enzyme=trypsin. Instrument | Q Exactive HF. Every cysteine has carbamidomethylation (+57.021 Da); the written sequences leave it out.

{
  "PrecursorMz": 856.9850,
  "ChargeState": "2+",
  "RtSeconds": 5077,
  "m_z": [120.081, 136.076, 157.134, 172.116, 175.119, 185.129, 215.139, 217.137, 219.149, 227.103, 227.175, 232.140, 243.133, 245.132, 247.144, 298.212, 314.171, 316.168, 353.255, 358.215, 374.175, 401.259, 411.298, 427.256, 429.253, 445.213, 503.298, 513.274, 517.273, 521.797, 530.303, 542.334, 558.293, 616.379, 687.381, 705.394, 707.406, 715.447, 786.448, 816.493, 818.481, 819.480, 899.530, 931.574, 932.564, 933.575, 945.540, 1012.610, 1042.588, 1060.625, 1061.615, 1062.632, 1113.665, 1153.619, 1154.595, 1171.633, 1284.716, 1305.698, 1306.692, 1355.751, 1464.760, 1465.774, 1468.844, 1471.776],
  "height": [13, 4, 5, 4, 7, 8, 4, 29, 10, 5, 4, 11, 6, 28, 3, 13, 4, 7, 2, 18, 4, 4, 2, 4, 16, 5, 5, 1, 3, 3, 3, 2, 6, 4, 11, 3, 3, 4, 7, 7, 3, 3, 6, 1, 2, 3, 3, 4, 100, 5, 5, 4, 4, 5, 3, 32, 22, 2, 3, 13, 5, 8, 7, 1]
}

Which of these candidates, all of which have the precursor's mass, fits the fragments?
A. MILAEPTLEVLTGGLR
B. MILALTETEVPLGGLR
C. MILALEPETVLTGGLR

It's C: MILALEPETVLTGGLR. Ion matches (b and y): 11 for A, 9 for B and 16 for C.

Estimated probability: 99%
Peak identities: 175.119 is y(1)+; 503.298 is y(5)+; 616.379 is y(6)+; 715.447 is y(7)+; 816.493 is y(8)+; 945.540 is y(9)+; 1042.588 is y(10)+; 521.797 is y(10)++; 1171.633 is y(11)+; 1284.716 is y(12)+; 1355.751 is y(13)+; 1468.844 is y(14)+; 245.132 is b(2)+; 358.215 is b(3)+; 429.253 is b(4)+; 542.334 is b(5)+; 1153.619 is y(11)-H2O+; 1154.595 is y(11)-NH3+; 217.137 is a(2)+; 401.259 is a(4)+; 157.134 is int(LA-CO); 185.129 is int(LA); 215.139 is int(LT); 227.103 is int(EP); 227.175 is int(IL); 243.133 is int(LE); 298.212 is int(ILA); 314.171 is int(ALE); 411.298 is int(ILAL); 427.256 is int(LALE)